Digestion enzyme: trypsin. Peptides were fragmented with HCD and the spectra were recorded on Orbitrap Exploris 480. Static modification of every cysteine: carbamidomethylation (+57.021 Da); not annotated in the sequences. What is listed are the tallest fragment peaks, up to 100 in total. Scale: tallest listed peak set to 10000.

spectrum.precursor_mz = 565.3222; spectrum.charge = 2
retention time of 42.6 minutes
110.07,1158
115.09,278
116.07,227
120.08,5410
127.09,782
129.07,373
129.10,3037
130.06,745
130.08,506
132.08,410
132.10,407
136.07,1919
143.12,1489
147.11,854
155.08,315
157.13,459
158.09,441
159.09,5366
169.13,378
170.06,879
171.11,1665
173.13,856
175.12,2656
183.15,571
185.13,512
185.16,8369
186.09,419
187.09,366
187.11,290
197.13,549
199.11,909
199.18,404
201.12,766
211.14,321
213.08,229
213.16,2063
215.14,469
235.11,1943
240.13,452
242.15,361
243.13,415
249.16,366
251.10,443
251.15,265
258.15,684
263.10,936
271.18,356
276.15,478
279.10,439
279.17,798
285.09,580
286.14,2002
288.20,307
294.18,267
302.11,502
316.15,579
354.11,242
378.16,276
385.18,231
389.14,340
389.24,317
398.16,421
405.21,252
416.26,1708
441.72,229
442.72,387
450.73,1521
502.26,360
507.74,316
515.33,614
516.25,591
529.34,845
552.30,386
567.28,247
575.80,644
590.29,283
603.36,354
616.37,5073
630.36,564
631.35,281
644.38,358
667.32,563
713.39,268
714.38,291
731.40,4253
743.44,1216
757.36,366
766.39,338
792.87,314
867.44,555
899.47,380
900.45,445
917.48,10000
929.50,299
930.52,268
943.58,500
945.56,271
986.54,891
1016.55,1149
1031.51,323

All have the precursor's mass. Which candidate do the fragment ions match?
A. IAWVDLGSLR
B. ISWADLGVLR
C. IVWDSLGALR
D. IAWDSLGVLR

Option C. Match counts for b and y ions: 4 for A, 6 for B, 10 for C and 4 for D.

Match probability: 0.99
Identified fragments:
mz,ion
129.07,int GA
143.12,int LG-CO
157.13,int AL-CO
158.09,y1-NH3
159.09,immonium W
171.11,int LG
173.13,int SL-CO
175.12,y1
185.13,int AL
185.16,a2
201.12,int SL
213.16,b2
242.15,int LGA
271.18,y2-NH3
288.20,y2
302.11,int WD
316.15,int DSL
389.14,int WDS
416.26,y4
450.73,y8-NH3 2+
529.34,y5
616.37,y6
713.39,y7-H2O
714.38,b6
731.40,y7
899.47,y8-H2O
900.45,y8-NH3
917.48,y8
1016.55,y9
Further peaks fit a co-eluting peptide: KETKPGQDFFPLTVDYIEK (4+), giving y1 147.11, b2 258.15, y2 276.15, y3 389.24, y4 552.30, y5 667.32, y6 766.39, y7 867.44, b9 1031.51